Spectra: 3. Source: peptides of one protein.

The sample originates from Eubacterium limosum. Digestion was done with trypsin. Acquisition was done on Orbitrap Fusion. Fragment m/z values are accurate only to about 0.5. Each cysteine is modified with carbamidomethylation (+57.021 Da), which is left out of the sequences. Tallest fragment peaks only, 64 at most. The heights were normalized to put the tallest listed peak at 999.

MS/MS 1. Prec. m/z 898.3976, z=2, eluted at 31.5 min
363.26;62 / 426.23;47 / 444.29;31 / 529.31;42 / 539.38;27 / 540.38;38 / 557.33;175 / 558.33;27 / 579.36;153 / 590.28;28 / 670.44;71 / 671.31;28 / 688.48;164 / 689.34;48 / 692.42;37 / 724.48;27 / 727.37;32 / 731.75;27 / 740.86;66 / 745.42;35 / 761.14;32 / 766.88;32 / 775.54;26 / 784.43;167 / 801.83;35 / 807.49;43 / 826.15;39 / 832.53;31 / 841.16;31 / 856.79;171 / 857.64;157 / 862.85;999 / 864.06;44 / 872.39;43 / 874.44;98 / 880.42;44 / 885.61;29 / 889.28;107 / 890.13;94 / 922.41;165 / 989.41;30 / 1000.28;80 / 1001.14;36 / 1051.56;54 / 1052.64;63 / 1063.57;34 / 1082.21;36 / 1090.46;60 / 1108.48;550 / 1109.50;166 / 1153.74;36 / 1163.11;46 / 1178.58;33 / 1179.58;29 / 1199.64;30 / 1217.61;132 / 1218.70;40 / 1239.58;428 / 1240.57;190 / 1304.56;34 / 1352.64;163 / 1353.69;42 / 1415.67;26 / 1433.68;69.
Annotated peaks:
m/z 1108.48: y10
m/z 1239.58: y11
m/z 1240.57: y11 13C
m/z 557.33: b5
m/z 784.43: y14^2
m/z 1109.50: y10 13C
m/z 922.41: y8
m/z 688.48: b6
m/z 1352.64: y12
m/z 579.36: y5
m/z 1217.61: b11
m/z 889.28: precursor-18^2
m/z 874.44: b8
m/z 670.44: b6-18
m/z 1433.68: b13
m/z 740.86: y13^2
m/z 363.26: y3
m/z 1090.46: y10-18
m/z 1051.56: y9
m/z 689.34: b6 13C
m/z 426.23: b4-18
m/z 807.49: y7
m/z 529.31: a5
m/z 1353.69: y12 13C
m/z 1218.70: b11 13C
m/z 540.38: b5-17
m/z 692.42: y6
m/z 745.42: b7
m/z 1304.56: b12
m/z 727.37: b7-18
m/z 444.29: b4
m/z 989.41: b9
m/z 1199.64: b11-18
m/z 558.33: b5 13C
m/z 539.38: b5-18
m/z 1415.67: b13-18
Candidate: DLSQIMGEDDLSETDK
Match probability: 99%

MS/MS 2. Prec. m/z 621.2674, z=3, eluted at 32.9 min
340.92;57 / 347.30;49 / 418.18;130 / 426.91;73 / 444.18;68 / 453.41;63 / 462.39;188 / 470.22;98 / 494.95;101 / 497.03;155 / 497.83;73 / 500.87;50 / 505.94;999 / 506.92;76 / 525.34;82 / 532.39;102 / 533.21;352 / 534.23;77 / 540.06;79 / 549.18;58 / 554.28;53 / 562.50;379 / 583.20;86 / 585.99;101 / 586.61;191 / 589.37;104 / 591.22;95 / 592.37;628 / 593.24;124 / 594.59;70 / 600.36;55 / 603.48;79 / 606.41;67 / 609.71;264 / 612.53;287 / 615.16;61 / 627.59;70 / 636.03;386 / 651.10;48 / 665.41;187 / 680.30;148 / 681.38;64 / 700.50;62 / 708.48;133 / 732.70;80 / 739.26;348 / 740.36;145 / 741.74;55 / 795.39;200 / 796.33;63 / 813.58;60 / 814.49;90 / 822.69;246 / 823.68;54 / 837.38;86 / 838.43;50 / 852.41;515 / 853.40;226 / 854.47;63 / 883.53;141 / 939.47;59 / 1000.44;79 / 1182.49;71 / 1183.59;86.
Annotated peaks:
m/z 505.94: y8^2
m/z 852.41: b7
m/z 636.03: y10^2
m/z 562.50: y9^2
m/z 533.21: y4
m/z 739.26: b6
m/z 822.69: y13^2
m/z 853.40: b7 13C
m/z 795.39: y6
m/z 462.39: y7^2
m/z 665.41: b11^2
m/z 680.30: y5
m/z 740.36: b6 13C
m/z 418.18: y3
m/z 470.22: b8^2
m/z 525.34: b9-18^2
m/z 426.91: b7^2
m/z 1182.49: b10
m/z 681.38: y5 13C
m/z 796.33: y6 13C
m/z 700.50: y11^2
m/z 939.47: b8
Candidate: AFEDEFLSQDFDENR
Match probability: 99%

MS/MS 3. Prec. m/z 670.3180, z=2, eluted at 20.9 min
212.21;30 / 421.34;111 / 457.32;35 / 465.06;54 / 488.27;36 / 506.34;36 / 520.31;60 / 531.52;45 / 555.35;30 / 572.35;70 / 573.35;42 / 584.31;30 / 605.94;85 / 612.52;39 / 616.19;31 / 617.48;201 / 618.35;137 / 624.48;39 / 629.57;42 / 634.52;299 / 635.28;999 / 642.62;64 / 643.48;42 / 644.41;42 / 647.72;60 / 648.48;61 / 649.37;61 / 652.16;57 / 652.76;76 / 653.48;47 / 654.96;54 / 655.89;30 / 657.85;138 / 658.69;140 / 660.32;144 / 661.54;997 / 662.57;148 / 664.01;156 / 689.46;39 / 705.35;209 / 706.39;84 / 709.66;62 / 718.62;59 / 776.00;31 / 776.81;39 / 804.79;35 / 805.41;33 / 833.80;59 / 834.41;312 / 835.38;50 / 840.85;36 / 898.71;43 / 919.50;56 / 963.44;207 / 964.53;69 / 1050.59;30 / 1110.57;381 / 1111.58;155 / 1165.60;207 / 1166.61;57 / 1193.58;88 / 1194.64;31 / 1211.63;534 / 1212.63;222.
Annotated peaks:
m/z 635.28: b5
m/z 661.54: precursor-18^2
m/z 1211.63: y10
m/z 1110.57: y9
m/z 834.41: y7
m/z 634.52: y5
m/z 1212.63: y10 13C
m/z 705.35: y6
m/z 963.44: y8
m/z 1165.60: b10
m/z 1111.58: y9 13C
m/z 421.34: y3
m/z 1193.58: y10-18
m/z 964.53: y8 13C
m/z 520.31: y4
m/z 1166.61: b10 13C
m/z 919.50: b8
m/z 835.38: y7 13C
m/z 689.46: b6-17
m/z 506.34: b4
m/z 488.27: b4-18
m/z 212.21: b2-18
m/z 1050.59: b9
Candidate: KTFEEANVMDR
Match probability: 99%

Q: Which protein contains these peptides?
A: V-type ATP synthase beta chain (atpB, A0AAC9QXH6).

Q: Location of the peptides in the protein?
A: KTFEEANVMDR (198-208), DLSQIMGEDDLSETDK (386-401), AFEDEFLSQDFDENR (409-423).

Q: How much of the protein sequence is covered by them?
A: In residues: 42 of 461, or 9%.